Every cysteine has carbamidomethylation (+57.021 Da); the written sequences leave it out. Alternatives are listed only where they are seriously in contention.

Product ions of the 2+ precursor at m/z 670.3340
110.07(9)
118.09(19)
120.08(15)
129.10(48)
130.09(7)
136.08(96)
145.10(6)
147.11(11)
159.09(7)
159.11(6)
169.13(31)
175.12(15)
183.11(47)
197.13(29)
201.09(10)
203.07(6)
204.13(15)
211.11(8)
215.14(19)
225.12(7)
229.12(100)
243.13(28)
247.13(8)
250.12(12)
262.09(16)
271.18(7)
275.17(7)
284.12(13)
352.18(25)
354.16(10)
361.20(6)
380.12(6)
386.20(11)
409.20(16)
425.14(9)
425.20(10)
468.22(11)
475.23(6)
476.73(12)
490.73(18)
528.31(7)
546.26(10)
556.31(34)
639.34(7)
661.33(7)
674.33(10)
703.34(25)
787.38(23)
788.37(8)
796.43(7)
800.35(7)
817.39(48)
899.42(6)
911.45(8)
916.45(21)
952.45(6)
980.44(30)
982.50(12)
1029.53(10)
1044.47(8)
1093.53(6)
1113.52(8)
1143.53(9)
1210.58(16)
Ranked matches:
#1 KAADGIM[+15.9949]NYLEV (very high, 99%)
Modifications: oxidation on M7
Cleavages seen: 8 of 11
Measured neutral mass: 1338.653 Da
Peaks accounted for: 229.12 [y2-H2O] | 136.08 [immonium Y] | 817.39 [b8] | 183.11 [b2-NH3] | 556.31 [b6] | 980.44 [b9] | 243.13 [int LE] | 703.34 [b7] | 352.18 [b7^2] | 916.45 [b9-CH4SO] | 215.14 [int LE-CO] | 118.09 [y1] | 490.73 [b9^2] | 262.09 [int M[+15.9949]N] | 409.20 [b8^2] | 386.20 [b4] | 1029.53 [b10-CH4SO] | 247.13 [y2] | 639.34 [b7-CH4SO] | 528.31 [a6] | 225.12 [int LE-H2O] | 800.35 [b8-NH3] | 271.18 [b3] | 1093.53 [b10] | 952.45 [a9]

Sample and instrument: The proteins had been digested by trypsin. Mass spectrometer Q Exactive, fragmentation HCD.